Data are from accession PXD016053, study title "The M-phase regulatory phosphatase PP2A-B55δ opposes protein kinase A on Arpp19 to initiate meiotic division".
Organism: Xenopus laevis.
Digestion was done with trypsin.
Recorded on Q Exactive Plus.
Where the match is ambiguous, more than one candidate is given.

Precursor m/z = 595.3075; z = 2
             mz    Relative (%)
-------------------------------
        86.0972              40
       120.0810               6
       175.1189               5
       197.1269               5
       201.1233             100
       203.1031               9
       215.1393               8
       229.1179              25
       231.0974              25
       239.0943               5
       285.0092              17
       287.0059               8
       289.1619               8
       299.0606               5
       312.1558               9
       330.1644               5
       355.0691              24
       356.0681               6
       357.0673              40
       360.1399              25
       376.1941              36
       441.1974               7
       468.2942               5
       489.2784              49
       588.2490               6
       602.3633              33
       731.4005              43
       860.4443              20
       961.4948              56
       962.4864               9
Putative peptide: DITEEILSGGR
Probability: 99%
Intensity explained: 80%
Peak identities: 201.1233 is a2, 961.4948 is y9, 489.2784 is y5, 731.4005 is y7, 86.0972 is imm(L/I), 376.1941 is y4, 602.3633 is y6, 231.0974 is int(TE), 360.1399 is int(TEE), 229.1179 is b2, 860.4443 is y8, 203.1031 is int(TE-CO), 312.1558 is b3-H2O, 289.1619 is y3, 215.1393 is int(IT), 441.1974 is b4-H2O, 588.2490 is b5, 330.1644 is b3, 175.1189 is y1, 197.1269 is int(IT-H2O)